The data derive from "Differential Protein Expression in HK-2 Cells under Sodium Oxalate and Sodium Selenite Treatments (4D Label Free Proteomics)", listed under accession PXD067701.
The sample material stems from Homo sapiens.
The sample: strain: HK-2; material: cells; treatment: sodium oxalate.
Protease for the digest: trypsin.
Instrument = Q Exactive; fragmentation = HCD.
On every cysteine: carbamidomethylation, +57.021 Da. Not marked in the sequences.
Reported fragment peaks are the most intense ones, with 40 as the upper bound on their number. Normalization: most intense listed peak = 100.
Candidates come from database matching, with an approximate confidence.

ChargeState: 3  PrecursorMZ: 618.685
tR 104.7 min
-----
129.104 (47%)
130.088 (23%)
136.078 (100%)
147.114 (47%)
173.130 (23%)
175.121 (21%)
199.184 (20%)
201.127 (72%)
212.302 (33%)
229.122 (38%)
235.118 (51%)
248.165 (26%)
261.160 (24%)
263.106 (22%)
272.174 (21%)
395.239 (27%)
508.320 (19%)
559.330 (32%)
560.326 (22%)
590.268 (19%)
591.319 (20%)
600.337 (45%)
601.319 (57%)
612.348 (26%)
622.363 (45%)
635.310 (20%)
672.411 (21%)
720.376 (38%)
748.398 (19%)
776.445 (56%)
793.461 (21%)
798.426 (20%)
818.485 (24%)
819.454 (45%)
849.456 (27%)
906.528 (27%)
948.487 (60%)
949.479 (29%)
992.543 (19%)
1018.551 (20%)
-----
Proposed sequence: VEPHATIAEIK(carb)NLFTK (90%)
PTMs: carbamylation on K11; Chemical formula: C84H136N22O25; Cleavages seen: 11 of 15; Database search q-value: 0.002
Ion assignments:
-----
129.104 (47%) [y1-H2O+]
130.088 (23%) [y1-NH3+]
136.078 (100%) [?]
147.114 (47%) [y1+]
173.130 (23%) [?]
175.121 (21%) [?]
199.184 (20%) [?]
201.127 (72%) [a2+]
212.302 (33%) [?]
229.122 (38%) [b2+]
235.118 (51%) [?]
248.165 (26%) [y2+]
261.160 (24%) [?]
263.106 (22%) [?]
272.174 (21%) [?]
395.239 (27%) [y3+]
508.320 (19%) [y4+]
559.330 (32%) [?]
560.326 (22%) [?]
590.268 (19%) [?]
591.319 (20%) [?]
600.337 (45%) [?]
601.319 (57%) [?]
612.348 (26%) [?]
622.363 (45%) [y5+]
635.310 (20%) [b6+]
672.411 (21%) [?]
720.376 (38%) [?]
748.398 (19%) [b7+]
776.445 (56%) [y6-NH3+]
793.461 (21%) [y6+]
798.426 (20%) [?]
818.485 (24%) [?]
819.454 (45%) [b8+]
849.456 (27%) [?]
906.528 (27%) [y7+]
948.487 (60%) [b9+]
949.479 (29%) [?]
992.543 (19%) [?]
1018.551 (20%) [y8-NH3+]
-----